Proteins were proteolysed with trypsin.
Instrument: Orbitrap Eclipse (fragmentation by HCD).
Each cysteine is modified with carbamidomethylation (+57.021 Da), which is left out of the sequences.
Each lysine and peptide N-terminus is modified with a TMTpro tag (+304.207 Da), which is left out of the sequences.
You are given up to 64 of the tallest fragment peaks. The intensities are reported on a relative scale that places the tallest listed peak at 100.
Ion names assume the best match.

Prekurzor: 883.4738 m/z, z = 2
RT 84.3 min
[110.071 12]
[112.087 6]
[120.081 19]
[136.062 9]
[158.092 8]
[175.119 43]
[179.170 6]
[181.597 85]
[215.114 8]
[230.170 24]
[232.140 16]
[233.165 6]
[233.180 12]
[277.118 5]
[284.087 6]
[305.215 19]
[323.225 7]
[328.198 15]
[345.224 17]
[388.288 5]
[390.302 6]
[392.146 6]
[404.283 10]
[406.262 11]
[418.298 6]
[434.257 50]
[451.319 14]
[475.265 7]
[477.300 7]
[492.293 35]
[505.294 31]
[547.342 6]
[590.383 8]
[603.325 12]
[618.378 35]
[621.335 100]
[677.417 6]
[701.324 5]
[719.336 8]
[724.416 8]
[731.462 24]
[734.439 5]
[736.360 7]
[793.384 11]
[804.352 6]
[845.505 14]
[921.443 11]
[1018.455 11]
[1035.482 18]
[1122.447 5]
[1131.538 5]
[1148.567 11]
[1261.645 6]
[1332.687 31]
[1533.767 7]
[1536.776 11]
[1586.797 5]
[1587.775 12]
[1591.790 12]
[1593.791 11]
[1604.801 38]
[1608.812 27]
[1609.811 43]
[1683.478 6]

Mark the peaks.
175.12 is y1, 232.14 is y2, 345.22 is y3, 492.29 is y4, 621.34 is y5, 736.36 is y6, 793.38 is y7, 921.44 is y8, 1035.48 is y9, 1148.57 is y10, 1261.65 is y11, 1332.69 is y12, 434.26 is b1, 505.29 is b2, 618.38 is b3, 731.46 is b4, 845.51 is b5, 158.09 is y1-NH3, 215.11 is y2-NH3, 328.20 is y3-NH3, 475.27 is y4-NH3, 603.33 is y5-H2O, 719.34 is y6-NH3, 1018.46 is y9-NH3, 1131.54 is y10-NH3, 406.26 is a1, 477.30 is a2, 590.38 is a3, 277.12 is int(EF), 392.15 is int(DEF), 112.09 is imm(R-NH3), 120.08 is imm(F), 305.22 is intact tag

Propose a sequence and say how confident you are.
EALLNQGDEFLGR (confident)

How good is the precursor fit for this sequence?
The error is 0.0 ppm relative to the theoretical m/z of 883.4738.

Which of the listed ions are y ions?
y1, y2, y3, y4, y5, y6, y7, y8, y9, y10, y11 and y12.

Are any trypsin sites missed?
The peptide contains none.